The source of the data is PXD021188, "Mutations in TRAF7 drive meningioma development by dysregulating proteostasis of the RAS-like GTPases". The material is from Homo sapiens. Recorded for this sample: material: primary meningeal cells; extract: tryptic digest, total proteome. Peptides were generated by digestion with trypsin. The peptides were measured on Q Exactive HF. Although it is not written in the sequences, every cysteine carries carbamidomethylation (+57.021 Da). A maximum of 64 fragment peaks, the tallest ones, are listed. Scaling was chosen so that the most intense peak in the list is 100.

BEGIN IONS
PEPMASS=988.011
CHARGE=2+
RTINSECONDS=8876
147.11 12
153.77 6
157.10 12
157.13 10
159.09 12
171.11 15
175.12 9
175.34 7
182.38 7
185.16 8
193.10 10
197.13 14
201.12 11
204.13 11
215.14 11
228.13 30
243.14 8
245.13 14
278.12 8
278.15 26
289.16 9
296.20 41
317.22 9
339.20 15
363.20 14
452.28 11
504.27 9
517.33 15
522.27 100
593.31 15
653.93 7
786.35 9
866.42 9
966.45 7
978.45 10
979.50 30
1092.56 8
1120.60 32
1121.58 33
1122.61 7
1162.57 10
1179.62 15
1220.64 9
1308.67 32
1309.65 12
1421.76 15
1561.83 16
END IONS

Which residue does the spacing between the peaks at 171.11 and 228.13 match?
The spacing of 57.02 matches glycine (G), whose residue mass is 57.02.

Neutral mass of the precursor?
The calculation (m/z − 1.00728) × 2 returns 1974.007 Da.

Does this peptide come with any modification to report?
No, none to report.

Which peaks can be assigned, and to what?
147.11 y1 +K
278.15 y2 +M
522.27 y4 +PF
593.31 y5 +A
866.42 y7 +CL
979.50 y8 +L
1179.62 y10 +SL
1308.67 y11 +E
1421.76 y12 +L
171.11 b2 +GI
228.13 b3 +G
201.12 internal SL
245.13 internal PF

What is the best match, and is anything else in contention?
GIGYYLESLLCLAPFMK - very strong, 99%